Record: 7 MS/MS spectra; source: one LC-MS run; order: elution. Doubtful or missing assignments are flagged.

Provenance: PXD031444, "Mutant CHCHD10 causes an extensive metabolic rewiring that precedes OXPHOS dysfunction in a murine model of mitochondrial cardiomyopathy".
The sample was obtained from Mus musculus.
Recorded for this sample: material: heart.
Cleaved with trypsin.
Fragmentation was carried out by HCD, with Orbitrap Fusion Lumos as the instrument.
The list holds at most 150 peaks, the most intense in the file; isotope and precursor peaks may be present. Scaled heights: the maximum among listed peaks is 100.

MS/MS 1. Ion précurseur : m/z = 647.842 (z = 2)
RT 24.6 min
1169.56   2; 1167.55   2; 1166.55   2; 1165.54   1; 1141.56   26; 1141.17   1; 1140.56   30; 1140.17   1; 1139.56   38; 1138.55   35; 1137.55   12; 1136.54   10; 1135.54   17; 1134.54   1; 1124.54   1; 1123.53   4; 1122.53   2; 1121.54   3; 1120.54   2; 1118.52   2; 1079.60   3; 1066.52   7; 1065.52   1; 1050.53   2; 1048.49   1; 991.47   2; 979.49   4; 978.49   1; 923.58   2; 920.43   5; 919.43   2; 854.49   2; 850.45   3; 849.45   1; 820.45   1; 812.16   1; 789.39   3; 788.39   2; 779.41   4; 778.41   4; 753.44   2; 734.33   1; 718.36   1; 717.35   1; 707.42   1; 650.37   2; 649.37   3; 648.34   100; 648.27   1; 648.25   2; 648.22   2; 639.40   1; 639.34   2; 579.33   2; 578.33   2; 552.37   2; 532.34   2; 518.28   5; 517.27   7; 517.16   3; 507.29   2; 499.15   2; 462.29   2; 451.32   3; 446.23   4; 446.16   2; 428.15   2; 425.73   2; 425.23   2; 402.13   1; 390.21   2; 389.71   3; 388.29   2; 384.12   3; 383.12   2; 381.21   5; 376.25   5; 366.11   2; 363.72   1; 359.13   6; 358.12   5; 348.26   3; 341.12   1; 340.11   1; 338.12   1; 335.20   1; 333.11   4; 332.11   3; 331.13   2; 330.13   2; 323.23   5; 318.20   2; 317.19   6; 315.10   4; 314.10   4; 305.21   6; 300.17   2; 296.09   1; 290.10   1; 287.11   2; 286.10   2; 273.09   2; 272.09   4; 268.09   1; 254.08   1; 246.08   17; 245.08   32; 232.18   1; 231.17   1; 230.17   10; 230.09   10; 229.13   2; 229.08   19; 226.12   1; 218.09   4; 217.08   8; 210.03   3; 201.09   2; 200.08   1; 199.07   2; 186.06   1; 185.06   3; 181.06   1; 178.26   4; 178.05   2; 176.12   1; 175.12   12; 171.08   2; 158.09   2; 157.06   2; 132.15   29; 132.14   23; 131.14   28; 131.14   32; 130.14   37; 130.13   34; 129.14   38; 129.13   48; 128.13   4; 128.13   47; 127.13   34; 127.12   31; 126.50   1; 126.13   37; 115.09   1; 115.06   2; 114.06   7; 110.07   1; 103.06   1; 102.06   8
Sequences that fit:
1. [TMTpro]-AMAAEAEAAR (0.90)
Calculated mass: 1293.6672 Da | Order not shown by the fragments: A4-E5
Ions assigned: 102.06 is Imm-E | 103.06 is Imm-E iso1 | 126.13 is tag reporter | 127.12 is tag reporter | 127.13 is tag reporter | 128.13 is tag reporter | 128.13 is tag reporter | 129.13 is tag reporter | 129.14 is tag reporter | 130.13 is tag reporter | 130.14 is tag reporter | 131.14 is tag reporter | 131.14 is tag reporter | 132.14 is tag reporter | 132.15 is tag reporter | 158.09 is y1-NH3 | 175.12 is y1 | 176.12 is y1 iso1 | 229.13 is y2-NH3 | 300.17 is y3-NH3 | 305.21 is intact tag | 317.19 is y3 | 318.20 is y3 iso1 | 348.26 is a1 | 376.25 is b1 | 446.23 is y4 | 507.29 is b2 | 517.27 is y5 | 578.33 is b3 | 717.35 is y7 | 778.41 is b5 | 779.41 is b5 iso1 | 788.39 is y8 | 849.45 is b6 | 919.43 is y9 | 978.49 is b7

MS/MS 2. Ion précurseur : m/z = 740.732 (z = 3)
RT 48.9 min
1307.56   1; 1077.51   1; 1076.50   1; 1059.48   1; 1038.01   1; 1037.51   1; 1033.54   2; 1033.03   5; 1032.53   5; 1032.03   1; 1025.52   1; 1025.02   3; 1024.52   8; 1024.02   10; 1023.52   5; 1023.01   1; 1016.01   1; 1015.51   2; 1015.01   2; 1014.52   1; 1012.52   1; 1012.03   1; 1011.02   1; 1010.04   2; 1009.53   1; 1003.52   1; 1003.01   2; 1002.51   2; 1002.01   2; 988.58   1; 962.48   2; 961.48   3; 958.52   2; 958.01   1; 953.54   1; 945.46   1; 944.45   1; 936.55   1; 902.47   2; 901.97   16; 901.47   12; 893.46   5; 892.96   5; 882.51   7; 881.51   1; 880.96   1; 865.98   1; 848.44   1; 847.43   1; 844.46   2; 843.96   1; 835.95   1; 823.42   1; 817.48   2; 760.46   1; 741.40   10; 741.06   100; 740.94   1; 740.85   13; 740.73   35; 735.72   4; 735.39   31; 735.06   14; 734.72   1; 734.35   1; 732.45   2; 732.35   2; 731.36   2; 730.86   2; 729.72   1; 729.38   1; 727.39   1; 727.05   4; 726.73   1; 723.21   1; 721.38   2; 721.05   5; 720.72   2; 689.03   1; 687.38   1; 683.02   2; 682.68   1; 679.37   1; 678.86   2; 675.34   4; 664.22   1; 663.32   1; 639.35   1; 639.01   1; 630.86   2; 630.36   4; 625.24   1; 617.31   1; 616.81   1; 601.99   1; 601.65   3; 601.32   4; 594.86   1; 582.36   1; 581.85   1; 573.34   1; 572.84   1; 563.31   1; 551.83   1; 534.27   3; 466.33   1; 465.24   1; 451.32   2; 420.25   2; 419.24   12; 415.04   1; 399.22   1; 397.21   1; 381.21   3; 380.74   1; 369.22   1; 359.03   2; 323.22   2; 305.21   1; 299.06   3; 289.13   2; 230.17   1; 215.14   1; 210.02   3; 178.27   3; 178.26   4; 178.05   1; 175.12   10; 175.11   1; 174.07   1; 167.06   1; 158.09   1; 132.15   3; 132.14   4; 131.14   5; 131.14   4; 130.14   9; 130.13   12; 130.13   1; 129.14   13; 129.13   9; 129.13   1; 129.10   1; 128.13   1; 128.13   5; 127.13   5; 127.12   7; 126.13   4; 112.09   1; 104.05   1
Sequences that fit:
1. [TMTpro]-ARVEVERDNLAEDIMR (0.99)
Calculated mass: 2219.1653 Da | Order not shown by the fragments: A1-E4, V5-E6
Ions assigned: 104.05 is Imm-M | 112.09 is Imm-R-NH3 | 126.13 is tag reporter | 127.12 is tag reporter | 127.13 is tag reporter | 128.13 is tag reporter | 128.13 is tag reporter | 129.13 is tag reporter | 129.13 is tag reporter | 129.14 is tag reporter | 130.13 is tag reporter | 130.13 is tag reporter | 130.14 is tag reporter | 131.14 is tag reporter | 131.14 is tag reporter | 132.14 is tag reporter | 132.15 is tag reporter | 158.09 is y1-NH3 | 175.12 is y1 | 289.13 is y2-NH3 | 305.21 is intact tag | 380.74 is b4(2+) | 419.24 is y3 | 420.25 is y3 iso1 | 534.27 is y4 | 572.84 is b7(2+) | 573.34 is b7(2+) iso1 | 616.81 is y10(2+) | 617.31 is y10(2+) iso1 | 630.36 is b8(2+) | 630.86 is b8(2+) iso1 | 663.32 is y5 | 678.86 is b9-NH3(2+) | 679.37 is b9-NH3(2+) iso1 | 687.38 is b9(2+) | 730.86 is y12(2+) | 731.36 is y12(2+) iso1 | 734.35 is y6 | 734.72 is precursor-H2O(3+) | 735.06 is precursor-NH3(3+) | 735.39 is precursor-NH3(3+) iso1 | 735.72 is precursor-NH3(3+) iso2 | 740.73 is precursor(3+) | 760.46 is b4 | 843.96 is b12(2+) | 844.46 is b12(2+) iso1 | 847.43 is y7 | 892.96 is b13-NH3(2+) | 893.46 is b13-NH3(2+) iso1 | 901.47 is b13(2+) | 901.97 is b13(2+) iso1 | 902.47 is b13(2+) iso2 | 944.45 is y8-NH3 | 958.01 is b14(2+) | 958.52 is b14(2+) iso1 | 961.48 is y8 | 962.48 is y8 iso1 | 988.58 is b6 | 1059.48 is y9-NH3 | 1076.50 is y9 | 1077.51 is y9 iso1

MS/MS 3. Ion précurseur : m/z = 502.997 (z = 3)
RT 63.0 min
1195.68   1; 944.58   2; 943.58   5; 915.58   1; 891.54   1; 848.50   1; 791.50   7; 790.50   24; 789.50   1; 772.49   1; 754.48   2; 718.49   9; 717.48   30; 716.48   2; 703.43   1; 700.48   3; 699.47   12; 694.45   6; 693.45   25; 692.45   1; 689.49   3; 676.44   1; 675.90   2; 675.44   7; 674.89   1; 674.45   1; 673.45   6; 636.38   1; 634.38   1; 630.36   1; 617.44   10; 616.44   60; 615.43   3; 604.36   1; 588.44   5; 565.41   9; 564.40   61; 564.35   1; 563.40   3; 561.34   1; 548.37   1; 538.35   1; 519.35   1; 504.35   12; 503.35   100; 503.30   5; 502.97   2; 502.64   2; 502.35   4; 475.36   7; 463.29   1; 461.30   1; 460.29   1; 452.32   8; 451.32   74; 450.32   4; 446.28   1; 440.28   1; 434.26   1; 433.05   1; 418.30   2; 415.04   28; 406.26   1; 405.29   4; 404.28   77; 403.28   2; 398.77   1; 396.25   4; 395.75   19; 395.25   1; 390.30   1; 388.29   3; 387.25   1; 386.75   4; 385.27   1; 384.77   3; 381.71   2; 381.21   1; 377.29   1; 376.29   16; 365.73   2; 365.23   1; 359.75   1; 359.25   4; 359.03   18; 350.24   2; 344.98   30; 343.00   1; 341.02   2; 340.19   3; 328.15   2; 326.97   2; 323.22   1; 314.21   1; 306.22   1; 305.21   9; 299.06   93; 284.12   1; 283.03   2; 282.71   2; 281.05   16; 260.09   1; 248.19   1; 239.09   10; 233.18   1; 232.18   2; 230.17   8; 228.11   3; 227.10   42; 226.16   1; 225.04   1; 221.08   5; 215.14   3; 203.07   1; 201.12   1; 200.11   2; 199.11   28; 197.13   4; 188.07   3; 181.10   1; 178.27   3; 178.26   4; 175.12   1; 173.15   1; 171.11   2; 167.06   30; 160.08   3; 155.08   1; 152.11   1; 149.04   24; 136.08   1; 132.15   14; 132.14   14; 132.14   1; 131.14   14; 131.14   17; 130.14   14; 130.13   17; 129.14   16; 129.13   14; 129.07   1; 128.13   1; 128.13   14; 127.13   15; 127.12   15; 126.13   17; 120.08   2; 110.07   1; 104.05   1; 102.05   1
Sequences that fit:
1. [TMTpro]-VVITPEIK[TMTpro] (0.99)
Calculated mass: 1505.9678 Da | Order not shown by the fragments: V2-I3
Ions assigned: 102.05 is Imm-E | 126.13 is tag reporter | 127.12 is tag reporter | 127.13 is tag reporter | 128.13 is tag reporter | 128.13 is tag reporter | 129.13 is tag reporter | 129.14 is tag reporter | 130.13 is tag reporter | 130.14 is tag reporter | 131.14 is tag reporter | 131.14 is tag reporter | 132.14 is tag reporter | 132.14 is tag reporter | 132.15 is tag reporter | 171.11 is int TP-CO | 181.10 is int TP-H2O | 197.13 is int IT-H2O | 199.11 is int TP | 200.11 is int TP iso1 | 215.14 is int IT | 226.16 is y1(2+) | 227.10 is int PE | 228.11 is int PE iso1 | 282.71 is y2(2+) | 305.21 is intact tag | 306.22 is intact tag iso1 | 314.21 is int VIT | 328.15 is int TPE | 340.19 is int PEI | 376.29 is a1 | 377.29 is a1 iso1 | 386.75 is y4-H2O(2+) | 387.25 is y4-H2O(2+) iso1 | 395.75 is y4(2+) | 396.25 is y4(2+) iso1 | 404.28 is b1 | 405.29 is b1 iso1 | 446.28 is y5(2+) | 451.32 is y1 | 452.32 is y1 iso1 | 475.36 is a2 | 564.40 is y2 | 565.41 is y2 iso1 | 588.44 is a3 | 616.44 is b3 | 617.44 is b3 iso1 | 675.44 is y3-H2O | 676.44 is y3-H2O iso1 | 689.49 is a4 | 693.45 is y3 | 694.45 is y3 iso1 | 699.47 is b4-H2O | 700.48 is b4-H2O iso1 | 717.48 is b4 | 718.49 is b4 iso1 | 772.49 is y4-H2O | 790.50 is y4 | 791.50 is y4 iso1 | 891.54 is y5 | 915.58 is a6 | 943.58 is b6 | 944.58 is b6 iso1

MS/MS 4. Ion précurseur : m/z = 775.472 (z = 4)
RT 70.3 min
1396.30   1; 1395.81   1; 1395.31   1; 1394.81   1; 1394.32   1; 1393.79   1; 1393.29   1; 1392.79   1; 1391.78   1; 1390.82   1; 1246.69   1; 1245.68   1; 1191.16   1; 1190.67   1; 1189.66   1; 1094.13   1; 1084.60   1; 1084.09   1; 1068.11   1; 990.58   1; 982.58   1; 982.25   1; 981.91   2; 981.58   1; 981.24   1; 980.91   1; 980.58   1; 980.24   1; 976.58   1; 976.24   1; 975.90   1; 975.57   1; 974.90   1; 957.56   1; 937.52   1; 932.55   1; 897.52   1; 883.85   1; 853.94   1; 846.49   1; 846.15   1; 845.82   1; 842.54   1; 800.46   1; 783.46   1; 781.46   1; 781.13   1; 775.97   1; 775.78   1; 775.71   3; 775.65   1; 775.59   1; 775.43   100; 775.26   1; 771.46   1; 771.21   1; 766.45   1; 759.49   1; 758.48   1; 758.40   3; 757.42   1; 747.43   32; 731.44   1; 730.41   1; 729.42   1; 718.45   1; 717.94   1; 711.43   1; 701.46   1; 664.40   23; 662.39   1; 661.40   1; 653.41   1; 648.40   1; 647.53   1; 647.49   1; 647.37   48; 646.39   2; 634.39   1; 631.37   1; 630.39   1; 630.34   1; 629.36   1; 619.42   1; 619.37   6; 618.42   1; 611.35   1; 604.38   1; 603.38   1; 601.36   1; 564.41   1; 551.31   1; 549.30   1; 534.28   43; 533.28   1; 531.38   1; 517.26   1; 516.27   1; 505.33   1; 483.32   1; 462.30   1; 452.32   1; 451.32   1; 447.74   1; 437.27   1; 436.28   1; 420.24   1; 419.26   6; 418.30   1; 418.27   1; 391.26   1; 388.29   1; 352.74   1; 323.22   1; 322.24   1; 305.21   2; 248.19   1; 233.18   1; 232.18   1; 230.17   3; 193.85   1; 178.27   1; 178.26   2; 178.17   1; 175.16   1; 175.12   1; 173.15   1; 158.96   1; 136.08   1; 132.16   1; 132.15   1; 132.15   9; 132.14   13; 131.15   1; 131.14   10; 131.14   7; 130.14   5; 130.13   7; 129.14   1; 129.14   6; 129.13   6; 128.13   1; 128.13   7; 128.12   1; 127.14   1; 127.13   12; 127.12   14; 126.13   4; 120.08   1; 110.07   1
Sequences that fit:
1. [TMTpro]-DLK[TMTpro]LENLMLDK[TMTpro]DGHIK[TMTpro] (0.45)
2. [TMTpro]-DIK[TMTpro]LENLMLDK[TMTpro]DGHIK[TMTpro] (0.15)
3. other (0.40)
I/L variants: identical fragment masses.
Ions assigned for the first candidate: 110.07 is Imm-H | 126.13 is tag reporter | 127.12 is tag reporter | 127.13 is tag reporter | 127.14 is tag reporter | 128.12 is tag reporter | 128.13 is tag reporter | 128.13 is tag reporter | 129.13 is tag reporter | 129.14 is tag reporter | 129.14 is tag reporter | 130.13 is tag reporter | 130.14 is tag reporter | 131.14 is tag reporter | 131.14 is tag reporter | 131.15 is tag reporter | 132.14 is tag reporter | 132.15 is tag reporter | 132.15 is tag reporter | 305.21 is intact tag | 420.24 is b1 | 437.27 is y5(2+) | 451.32 is y1 | 452.32 is y1 iso1 | 483.32 is b3(2+) | 505.33 is a2 | 564.41 is y2 | 631.37 is y11(3+) | 653.41 is y6(2+) | 661.40 is b6(2+) | 701.46 is y3 | 717.94 is b7(2+) | 718.45 is b7(2+) iso1 | 758.48 is y4 | 759.49 is y4 iso1 | 771.21 is precursor-NH3(4+) | 771.46 is precursor-NH3(4+) iso1 | 781.13 is b12(3+) | 781.46 is b12(3+) iso1 | 783.46 is b8(2+) | 845.82 is b14(3+) | 846.15 is b14(3+) iso1 | 846.49 is b14(3+) iso2 | 897.52 is b10(2+) | 1190.67 is b13-H2O(2+) | 1191.16 is b13-H2O(2+) iso1

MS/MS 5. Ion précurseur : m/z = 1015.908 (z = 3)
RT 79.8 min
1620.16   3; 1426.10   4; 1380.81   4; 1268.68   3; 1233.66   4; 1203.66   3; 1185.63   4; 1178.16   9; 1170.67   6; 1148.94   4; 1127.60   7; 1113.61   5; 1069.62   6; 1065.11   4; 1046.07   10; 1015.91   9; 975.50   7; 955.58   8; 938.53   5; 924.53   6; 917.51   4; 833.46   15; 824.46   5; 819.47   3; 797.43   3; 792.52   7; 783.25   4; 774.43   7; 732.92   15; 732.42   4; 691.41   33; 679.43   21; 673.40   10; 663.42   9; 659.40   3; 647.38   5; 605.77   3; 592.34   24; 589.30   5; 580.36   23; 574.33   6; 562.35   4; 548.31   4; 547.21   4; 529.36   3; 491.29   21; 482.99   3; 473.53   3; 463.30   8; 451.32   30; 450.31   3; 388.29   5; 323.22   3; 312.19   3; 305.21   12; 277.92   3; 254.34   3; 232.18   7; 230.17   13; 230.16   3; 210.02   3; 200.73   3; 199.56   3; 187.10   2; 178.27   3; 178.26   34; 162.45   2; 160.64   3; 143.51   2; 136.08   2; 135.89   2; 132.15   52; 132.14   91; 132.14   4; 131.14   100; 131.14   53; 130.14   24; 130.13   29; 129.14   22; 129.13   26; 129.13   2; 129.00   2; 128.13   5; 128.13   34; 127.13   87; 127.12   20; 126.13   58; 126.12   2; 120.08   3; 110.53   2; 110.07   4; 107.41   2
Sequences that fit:
1. [TMTpro]-WTVPEK[TMTpro]DGGSPITNYIVEK[TMTpro] (0.99)
Calculated mass: 3044.7004 Da | Order not shown by the fragments: P4-E5, K6-D7, G8-S10, P11-I12
Ions assigned: 126.12 is tag reporter | 126.13 is tag reporter | 127.12 is tag reporter | 127.13 is tag reporter | 128.13 is tag reporter | 128.13 is tag reporter | 129.13 is tag reporter | 129.13 is tag reporter | 129.14 is tag reporter | 130.13 is tag reporter | 130.14 is tag reporter | 131.14 is tag reporter | 131.14 is tag reporter | 132.14 is tag reporter | 132.14 is tag reporter | 132.15 is tag reporter | 136.08 is Imm-Y | 305.21 is intact tag | 312.19 is int PIT | 451.32 is y1 | 463.30 is a1 | 491.29 is b1 | 562.35 is y2-H2O | 574.33 is b2-H2O | 580.36 is y2 | 589.30 is int PITNY | 592.34 is b2 | 659.40 is int PEK[TMTpro] | 663.42 is a3 | 673.40 is b3-H2O | 679.43 is y3 | 691.41 is b3 | 732.92 is b7(2+) | 774.43 is int PEK[TMTpro]D | 792.52 is y4 | 824.46 is b10-H2O(2+) | 833.46 is b10(2+) | 917.51 is b5 | 938.53 is b12(2+) | 955.58 is y5 | 1015.91 is precursor(3+) | 1046.07 is b14(2+) | 1065.11 is y14(2+) | 1069.62 is y6 | 1127.60 is b15(2+) | 1170.67 is y7 | 1178.16 is y16(2+) | 1380.81 is y9

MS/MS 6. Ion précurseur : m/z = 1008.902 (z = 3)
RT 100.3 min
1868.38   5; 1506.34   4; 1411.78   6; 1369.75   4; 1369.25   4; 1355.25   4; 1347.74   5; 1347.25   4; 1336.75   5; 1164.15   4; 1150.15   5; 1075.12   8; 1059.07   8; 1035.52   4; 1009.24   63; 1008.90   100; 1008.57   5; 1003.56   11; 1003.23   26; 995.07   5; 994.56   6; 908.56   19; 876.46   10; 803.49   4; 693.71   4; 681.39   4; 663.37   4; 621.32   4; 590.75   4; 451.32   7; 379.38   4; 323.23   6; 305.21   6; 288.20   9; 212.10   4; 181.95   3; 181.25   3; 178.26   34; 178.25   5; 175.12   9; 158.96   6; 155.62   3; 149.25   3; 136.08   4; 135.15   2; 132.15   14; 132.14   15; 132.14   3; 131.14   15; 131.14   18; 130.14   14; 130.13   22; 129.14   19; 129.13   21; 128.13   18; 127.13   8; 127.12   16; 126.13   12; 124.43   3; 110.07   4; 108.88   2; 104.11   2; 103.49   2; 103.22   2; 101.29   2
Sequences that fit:
1. [TMTpro]-NRWDRPLFTVVGLEEPLPLAEIR (0.90)
Calculated mass: 3023.6881 Da | Order not shown by the fragments: N1-D4, R5-V11, G12-E14, P16-L17, P18-E21
Ions assigned: 126.13 is tag reporter | 127.12 is tag reporter | 127.13 is tag reporter | 128.13 is tag reporter | 129.13 is tag reporter | 129.14 is tag reporter | 130.13 is tag reporter | 130.14 is tag reporter | 131.14 is tag reporter | 131.14 is tag reporter | 132.14 is tag reporter | 132.14 is tag reporter | 132.15 is tag reporter | 135.15 is tag reporter | 175.12 is y1 | 288.20 is y2 | 305.21 is intact tag | 681.39 is y6-NH3 | 876.46 is b4 | 908.56 is y8 | 994.56 is b14(2+) | 995.07 is b14(2+) iso1 | 1003.23 is precursor-NH3(3+) | 1003.56 is precursor-NH3(3+) iso1 | 1008.90 is precursor(3+) | 1009.24 is precursor(3+) iso1 | 1059.07 is b15(2+) | 1075.12 is y19(2+) | 1164.15 is b17(2+) | 1336.75 is y12 | 1369.25 is b21(2+) | 1369.75 is b21(2+) iso1

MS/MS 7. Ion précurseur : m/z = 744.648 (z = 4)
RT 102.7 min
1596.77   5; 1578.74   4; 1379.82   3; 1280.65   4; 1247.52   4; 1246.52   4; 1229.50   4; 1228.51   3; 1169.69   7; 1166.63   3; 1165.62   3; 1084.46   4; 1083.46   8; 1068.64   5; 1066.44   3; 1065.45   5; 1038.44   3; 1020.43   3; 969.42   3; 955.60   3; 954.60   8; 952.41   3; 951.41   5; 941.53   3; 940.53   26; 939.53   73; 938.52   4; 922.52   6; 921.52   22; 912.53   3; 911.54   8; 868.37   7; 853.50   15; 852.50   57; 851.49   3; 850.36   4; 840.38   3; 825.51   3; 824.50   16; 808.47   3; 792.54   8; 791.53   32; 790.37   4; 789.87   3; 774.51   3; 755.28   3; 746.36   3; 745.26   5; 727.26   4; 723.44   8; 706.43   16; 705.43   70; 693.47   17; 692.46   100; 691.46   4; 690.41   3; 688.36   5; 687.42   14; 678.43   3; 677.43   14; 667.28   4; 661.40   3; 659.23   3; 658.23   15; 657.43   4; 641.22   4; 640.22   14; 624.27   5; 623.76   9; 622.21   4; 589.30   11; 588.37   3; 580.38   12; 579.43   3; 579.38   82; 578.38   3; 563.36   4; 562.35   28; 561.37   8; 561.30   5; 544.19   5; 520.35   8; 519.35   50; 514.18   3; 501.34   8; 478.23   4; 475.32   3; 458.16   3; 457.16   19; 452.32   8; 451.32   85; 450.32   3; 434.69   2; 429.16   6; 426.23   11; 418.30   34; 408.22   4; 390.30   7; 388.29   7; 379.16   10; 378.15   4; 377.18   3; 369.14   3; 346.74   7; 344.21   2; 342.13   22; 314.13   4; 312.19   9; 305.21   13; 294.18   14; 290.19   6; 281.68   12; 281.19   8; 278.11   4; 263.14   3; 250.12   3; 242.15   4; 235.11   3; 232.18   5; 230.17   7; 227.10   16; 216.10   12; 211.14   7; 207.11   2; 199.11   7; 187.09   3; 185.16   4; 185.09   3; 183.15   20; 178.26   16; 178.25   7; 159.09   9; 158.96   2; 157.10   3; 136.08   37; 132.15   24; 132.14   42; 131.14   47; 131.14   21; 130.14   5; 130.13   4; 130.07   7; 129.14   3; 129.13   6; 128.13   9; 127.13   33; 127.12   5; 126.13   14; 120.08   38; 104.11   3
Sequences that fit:
1. [TMTpro]-LTWFSPEDDGGSPITNYVIQK[TMTpro] (0.99)
Calculated mass: 2974.5573 Da | Order not shown by the fragments: P6-E7, D9-S12, P13-I14
Ions assigned: 120.08 is Imm-F | 126.13 is tag reporter | 127.12 is tag reporter | 127.13 is tag reporter | 128.13 is tag reporter | 129.13 is tag reporter | 129.14 is tag reporter | 130.13 is tag reporter | 130.14 is tag reporter | 131.14 is tag reporter | 131.14 is tag reporter | 132.14 is tag reporter | 132.15 is tag reporter | 136.08 is Imm-Y | 157.10 is int SP-CO | 159.09 is Imm-W | 183.15 is int PI-CO | 185.09 is int SP | 199.11 is int PE-CO | 207.11 is int FS-CO | 211.14 is int PI | 216.10 is int TN | 227.10 is int PE | 235.11 is int FS | 242.15 is int IQ | 250.12 is int NY-CO | 263.14 is int YV | 278.11 is int NY | 281.68 is y2-NH3(2+) | 290.19 is y2(2+) | 294.18 is int PIT-H2O | 305.21 is intact tag | 312.19 is int PIT | 314.13 is int SPE | 342.13 is int PED | 346.74 is y3(2+) | 377.18 is int NYV | 379.16 is int TNY | 390.30 is a1 | 418.30 is b1 | 426.23 is int PITN | 429.16 is int SPED | 451.32 is y1 | 452.32 is y1 iso1 | 457.16 is int PEDD | 458.16 is int PEDD iso1 | 478.23 is int TNYV | 501.34 is b2-H2O | 514.18 is int PEDDG | 519.35 is b2 | 520.35 is b2 iso1 | 561.37 is y2-H2O | 562.35 is y2-NH3 | 563.36 is y2-NH3 iso1 | 579.38 is y2 | 580.38 is y2 iso1 | 589.30 is int PITNY | 677.43 is a3 | 678.43 is a3 iso1 | 687.42 is b3-H2O | 688.36 is int PITNYV | 690.41 is y9(2+) | 692.46 is y3 | 693.47 is y3 iso1 | 705.43 is b3 | 706.43 is b3 iso1 | 774.51 is y4-NH3 | 791.53 is y4 | 792.54 is y4 iso1 | 824.50 is a4 | 825.51 is a4 iso1 | 852.50 is b4 | 853.50 is b4 iso1 | 911.54 is a5 | 912.53 is a5 iso1 | 921.52 is b5-H2O | 922.52 is b5-H2O iso1 | 939.53 is b5 | 940.53 is b5 iso1 | 941.53 is b5 iso2 | 954.60 is y5 | 955.60 is y5 iso1 | 1068.64 is y6 | 1165.62 is b7 | 1166.63 is b7 iso1 | 1169.69 is y7 | 1280.65 is b8 | 1379.82 is y9 | 1578.74 is b12-H2O